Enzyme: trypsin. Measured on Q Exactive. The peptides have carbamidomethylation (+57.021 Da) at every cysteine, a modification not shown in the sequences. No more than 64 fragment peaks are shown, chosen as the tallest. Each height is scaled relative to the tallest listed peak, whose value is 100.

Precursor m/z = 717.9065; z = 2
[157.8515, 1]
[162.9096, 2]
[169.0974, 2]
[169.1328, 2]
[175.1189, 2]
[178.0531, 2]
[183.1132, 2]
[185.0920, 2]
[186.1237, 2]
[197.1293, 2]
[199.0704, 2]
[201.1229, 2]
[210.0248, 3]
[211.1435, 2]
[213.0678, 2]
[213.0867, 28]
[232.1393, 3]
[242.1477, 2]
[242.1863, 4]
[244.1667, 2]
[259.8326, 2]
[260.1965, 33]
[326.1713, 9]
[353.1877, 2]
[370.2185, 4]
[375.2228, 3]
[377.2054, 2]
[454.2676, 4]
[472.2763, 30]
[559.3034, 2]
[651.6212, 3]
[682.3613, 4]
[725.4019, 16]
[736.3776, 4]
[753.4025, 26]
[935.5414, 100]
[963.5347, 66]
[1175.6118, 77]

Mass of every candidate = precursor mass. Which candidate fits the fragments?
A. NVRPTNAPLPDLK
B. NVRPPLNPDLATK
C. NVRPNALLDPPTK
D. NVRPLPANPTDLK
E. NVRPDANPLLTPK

The answer is A.

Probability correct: 99%
Peak labels:
- y2, 260.20
- y3, 375.22
- y4, 472.28
- b3, 370.22
- b6, 682.36
- b7, 753.40
- b7²⁺, 377.21
- b9, 963.53
- b11, 1175.61
- y2-H2O, 242.19
- y4-H2O, 454.27
- b7-NH3, 736.38
- a2, 186.12
- a7, 725.40
- a9, 935.54
- internal AP, 169.10
- internal PD-CO, 185.09
- internal PL, 211.14
- internal PD, 213.09
- internal LPD, 326.17